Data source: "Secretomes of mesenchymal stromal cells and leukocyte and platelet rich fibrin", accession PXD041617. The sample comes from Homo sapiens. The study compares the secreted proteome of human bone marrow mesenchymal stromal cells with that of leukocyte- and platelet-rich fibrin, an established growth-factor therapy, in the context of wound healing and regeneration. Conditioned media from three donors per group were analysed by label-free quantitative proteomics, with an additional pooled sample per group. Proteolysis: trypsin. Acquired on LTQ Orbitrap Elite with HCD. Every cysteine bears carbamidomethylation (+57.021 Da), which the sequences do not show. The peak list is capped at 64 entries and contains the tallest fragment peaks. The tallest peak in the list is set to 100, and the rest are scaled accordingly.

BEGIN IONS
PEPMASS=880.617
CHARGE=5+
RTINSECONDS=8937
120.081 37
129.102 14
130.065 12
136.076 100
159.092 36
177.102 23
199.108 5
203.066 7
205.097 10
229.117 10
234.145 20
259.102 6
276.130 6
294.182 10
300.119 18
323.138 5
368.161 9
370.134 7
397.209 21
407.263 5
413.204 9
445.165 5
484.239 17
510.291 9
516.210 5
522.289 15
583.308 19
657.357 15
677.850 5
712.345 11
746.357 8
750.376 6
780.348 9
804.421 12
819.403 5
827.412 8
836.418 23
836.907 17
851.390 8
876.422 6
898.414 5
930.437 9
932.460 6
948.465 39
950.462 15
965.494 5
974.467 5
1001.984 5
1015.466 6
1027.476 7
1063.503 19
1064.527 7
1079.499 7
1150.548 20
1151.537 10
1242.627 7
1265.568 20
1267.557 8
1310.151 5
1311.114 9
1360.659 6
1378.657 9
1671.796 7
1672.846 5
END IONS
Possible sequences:
* GFYPSDIAVEWESNGQPENNYKTTPPVLDSDGSFFLYSK (high)
Modifications: none
Formula: C201H284N46O66
Theoretical neutral mass: 4398.0281 Da
Share of listed intensity explained: 77%
Bonds covered: 18 of 38
Precursor neutral mass: 4398.049 Da
Order not fixed by the main ion series: G1-F2, P4-I7, E12-Q16, P17-T24, P25-V27, L28-D29, G32-S33, S38-K39
Peak identities: 136.08 [imm(Y)], 948.47 [y8], 120.08 [imm(F)], 159.09 [imm(W)], 836.42 [y15^2+], 177.10 [a2], 397.21 [y3], 1265.57 [b11], 1150.55 [y10], 234.15 [y2], 583.31 [int. PSDIAV], 1063.50 [y9], 300.12 [int. PSD], 484.24 [int. PSDIA], 522.29 [int. PPVLD], 657.36 [y5], 950.46 [b9], 129.10 [y1-H2O], 804.42 [y6], 229.12 [int. DI], 294.18 [int. PPV], 205.10 [b2], 413.20 [int. PSDI], 510.29 [y4], 368.16 [b3], 780.35 [b7], 1378.66 [y12], 827.41 [y15-H2O^2+], 851.39 [b8], 203.07 [int. SD], 1671.80 [y15], 1079.50 [b10], 259.10 [int. SNG], 932.46 [b9-H2O], 1360.66 [y12-H2O], 1310.15 [y23^2+], 407.26 [int. PPVL], 199.11 [y3^2+]